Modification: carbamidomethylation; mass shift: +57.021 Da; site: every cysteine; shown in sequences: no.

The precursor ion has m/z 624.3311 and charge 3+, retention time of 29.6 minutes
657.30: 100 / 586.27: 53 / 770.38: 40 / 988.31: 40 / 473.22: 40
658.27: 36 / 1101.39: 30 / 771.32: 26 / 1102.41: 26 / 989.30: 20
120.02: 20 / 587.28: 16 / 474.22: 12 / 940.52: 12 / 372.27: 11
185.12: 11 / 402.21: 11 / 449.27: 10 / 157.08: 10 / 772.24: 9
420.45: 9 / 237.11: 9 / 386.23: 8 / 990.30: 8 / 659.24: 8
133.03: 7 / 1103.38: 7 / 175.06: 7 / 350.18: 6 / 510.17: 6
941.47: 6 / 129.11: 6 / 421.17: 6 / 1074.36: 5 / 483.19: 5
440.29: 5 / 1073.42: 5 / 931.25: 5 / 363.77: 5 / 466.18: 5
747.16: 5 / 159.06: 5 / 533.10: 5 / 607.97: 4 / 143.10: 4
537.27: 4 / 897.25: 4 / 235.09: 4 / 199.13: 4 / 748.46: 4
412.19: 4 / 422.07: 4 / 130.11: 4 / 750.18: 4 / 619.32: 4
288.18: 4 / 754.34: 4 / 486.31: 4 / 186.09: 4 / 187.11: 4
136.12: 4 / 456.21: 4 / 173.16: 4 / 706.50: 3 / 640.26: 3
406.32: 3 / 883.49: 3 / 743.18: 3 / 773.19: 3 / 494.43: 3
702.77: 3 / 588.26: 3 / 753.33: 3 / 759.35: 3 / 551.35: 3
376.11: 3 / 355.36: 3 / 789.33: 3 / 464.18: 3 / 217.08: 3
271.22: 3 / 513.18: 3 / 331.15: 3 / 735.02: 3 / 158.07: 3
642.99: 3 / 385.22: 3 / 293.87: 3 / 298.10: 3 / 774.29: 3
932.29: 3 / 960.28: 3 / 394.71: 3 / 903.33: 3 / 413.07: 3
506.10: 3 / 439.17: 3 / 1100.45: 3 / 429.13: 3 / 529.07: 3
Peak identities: y1 +R at 175.06 | y2 +L at 288.18 | y3 +N at 402.21 | y4 +A at 473.22 | y5 +I at 586.27 | y6 +A at 657.30 | y7 +I at 770.38 | y8 +L at 883.49 | y9 +G at 940.52 | b3 +VHI at 350.18 | b4 +C at 510.17 | b6^2 +NF at 386.23 | b7 +C at 931.25 | b8 +G at 988.31 | b9 +L at 1101.39 | y1-H2O at 157.08 | y4-NH3 at 456.21 | y6-NH3 at 640.26 | b2 or y4^2 at 237.11 | Imm-F at 120.02 | y4 isotope at 474.22 | y5 isotope at 587.28 | y6 isotope at 658.27 | b7 isotope at 932.29 | y9 isotope at 941.47 | b8 isotope at 989.30 | b9 isotope at 1102.41
Possible identities:
  VHICNFCGLIAIANLR 0.99
Modified residues: only the fixed ones
Formula: C82H135N25O21S2
Theoretical neutral mass: 1869.9706 Da
Matched intensity: 61%
Bond coverage: 12 of 15
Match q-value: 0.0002
From protein: DNA-directed RNA polymerase II subunit RPB2 (Polr2B, P08266)
Location: 1118-1133
Protein's organism: Drosophila melanogaster
Observed mass: 1869.971 Da
Order taken from the database: V1-I3, N5-F6

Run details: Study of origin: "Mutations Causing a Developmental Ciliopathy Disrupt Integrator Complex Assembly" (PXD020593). The study covers Drosophila melanogaster and Homo sapiens. Enzyme: trypsin. Mass spectrometer used: Orbitrap Fusion. Fragment masses are of low resolution, good to about 0.5 m/z.